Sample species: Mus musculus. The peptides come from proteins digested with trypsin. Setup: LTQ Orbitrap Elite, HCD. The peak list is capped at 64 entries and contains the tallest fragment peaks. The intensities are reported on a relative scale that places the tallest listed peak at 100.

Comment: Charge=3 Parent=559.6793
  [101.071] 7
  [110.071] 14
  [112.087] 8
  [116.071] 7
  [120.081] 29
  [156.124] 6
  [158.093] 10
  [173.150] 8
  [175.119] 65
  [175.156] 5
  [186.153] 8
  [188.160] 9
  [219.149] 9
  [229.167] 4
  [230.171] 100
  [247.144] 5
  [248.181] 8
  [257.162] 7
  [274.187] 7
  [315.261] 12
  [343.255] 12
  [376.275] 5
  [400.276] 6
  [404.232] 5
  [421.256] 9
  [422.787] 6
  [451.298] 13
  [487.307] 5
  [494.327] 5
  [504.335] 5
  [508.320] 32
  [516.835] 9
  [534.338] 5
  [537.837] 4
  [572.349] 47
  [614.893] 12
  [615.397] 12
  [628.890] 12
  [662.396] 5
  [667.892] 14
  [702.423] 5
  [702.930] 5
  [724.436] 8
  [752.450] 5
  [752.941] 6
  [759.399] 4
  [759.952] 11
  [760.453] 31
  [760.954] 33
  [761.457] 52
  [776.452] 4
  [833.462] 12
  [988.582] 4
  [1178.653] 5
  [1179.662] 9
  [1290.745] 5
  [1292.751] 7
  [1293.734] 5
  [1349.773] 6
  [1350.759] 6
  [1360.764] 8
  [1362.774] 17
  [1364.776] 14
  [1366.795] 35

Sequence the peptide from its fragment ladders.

Precursor m/z 559.6793 at 3+ works out to 1676.016 Da neutral mass.

From the C-terminus, the y series, with water plus one proton (19.018) as its origin:
y1 175.119: +156.101 = R
y2 274.187: +99.068 = V
y3 421.256: +147.069 = F
y4 534.338: +113.082 = L/I
y5 662.396: +128.058 = Q
y7 833.462: +171.066 = a gap consistent with G + N
Subtract the last y ion from the whole peptide (MH+): 843.56 = a gap of unknown composition

b series, read from the N-terminus, starting from a proton (1.007):
b1 343.255: +342.248 = L/I with the terminal +229.16
b2 400.276: +57.021 = G
b3 487.307: +87.031 = S

From b 487.307, y 833.462 and the neutral mass: 357.26 = K(+229.16)

What the steps support is (+229.16)-LGSK(+229.16){171.066}QLFVR; they leave the rest open. L stands for leucine or isoleucine, which have the same mass.

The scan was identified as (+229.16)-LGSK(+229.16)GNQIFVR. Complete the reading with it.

- GN: calculated 171.064, observed 171.066
The peptide's calculated mass is 1676.014 Da.

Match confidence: 99%
Matched peaks:
101.071: Q immonium
112.087: R-NH3 immonium
120.081: F immonium
158.093: y1-NH3
175.119: y1
230.171: whole tag
257.162: y2-NH3
274.187: y2
315.261: a1
343.255: b1
400.276: b2
404.232: y3-NH3
421.256: y3
422.787: b4++
451.298: b5++
487.307: b3
508.320: b6++
534.338: y4
572.349: b7++
628.890: b8++
662.396: y5
667.892: y10++
702.423: b9++
702.930: b9++ isotope
833.462: y7